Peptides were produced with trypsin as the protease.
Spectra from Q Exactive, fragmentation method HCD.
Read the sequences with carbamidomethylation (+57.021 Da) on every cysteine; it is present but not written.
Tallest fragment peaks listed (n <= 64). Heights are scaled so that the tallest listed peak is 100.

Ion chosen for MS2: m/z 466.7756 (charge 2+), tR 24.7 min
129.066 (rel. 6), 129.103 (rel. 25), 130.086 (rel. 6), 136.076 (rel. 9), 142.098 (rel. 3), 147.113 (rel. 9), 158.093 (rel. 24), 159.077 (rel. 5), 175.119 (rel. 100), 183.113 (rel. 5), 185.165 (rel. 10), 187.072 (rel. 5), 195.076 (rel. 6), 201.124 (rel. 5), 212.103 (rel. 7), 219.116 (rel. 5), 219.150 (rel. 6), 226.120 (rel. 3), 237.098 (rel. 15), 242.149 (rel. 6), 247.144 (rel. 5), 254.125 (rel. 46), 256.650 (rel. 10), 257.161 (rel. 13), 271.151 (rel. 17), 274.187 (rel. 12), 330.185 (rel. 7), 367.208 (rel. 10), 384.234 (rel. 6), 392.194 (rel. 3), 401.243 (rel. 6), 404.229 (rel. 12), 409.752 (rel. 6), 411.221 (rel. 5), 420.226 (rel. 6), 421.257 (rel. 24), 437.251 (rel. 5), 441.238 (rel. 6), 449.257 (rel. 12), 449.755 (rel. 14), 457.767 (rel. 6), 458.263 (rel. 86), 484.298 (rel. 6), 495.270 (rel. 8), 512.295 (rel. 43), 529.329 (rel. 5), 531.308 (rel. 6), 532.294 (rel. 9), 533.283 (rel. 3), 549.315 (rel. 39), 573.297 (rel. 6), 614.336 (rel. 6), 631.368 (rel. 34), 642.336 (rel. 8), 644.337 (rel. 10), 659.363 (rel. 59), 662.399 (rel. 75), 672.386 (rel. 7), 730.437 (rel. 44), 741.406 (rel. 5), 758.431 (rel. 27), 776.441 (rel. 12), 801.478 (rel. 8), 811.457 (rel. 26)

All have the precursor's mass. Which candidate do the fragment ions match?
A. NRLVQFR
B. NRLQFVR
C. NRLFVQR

B = NRLQFVR.

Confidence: very high, 99%
Fragment matches: y1-NH3 at 158.093, y1 at 175.119, FV-CO internal at 219.150, LQ internal at 242.149, FV internal at 247.144, b2-NH3 at 254.125, b4++ at 256.650, y2-NH3 at 257.161, b2 at 271.151, y2 at 274.187, b5++ at 330.185, b3-NH3 at 367.208, b3 at 384.234, y6-NH3++ at 401.243, y3-NH3 at 404.229, y6++ at 409.752, y3 at 421.257, parent-H2O++ at 457.767, parent-NH3++ at 458.263, a4 at 484.298, b4-NH3 at 495.270, b4 at 512.295, y4-H2O at 531.308, y4-NH3 at 532.294, y4 at 549.315, a5 at 631.368, b5-NH3 at 642.336, b5 at 659.363, y5 at 662.399, a6 at 730.437, b6-NH3 at 741.406, b6 at 758.431, y6-NH3 at 801.478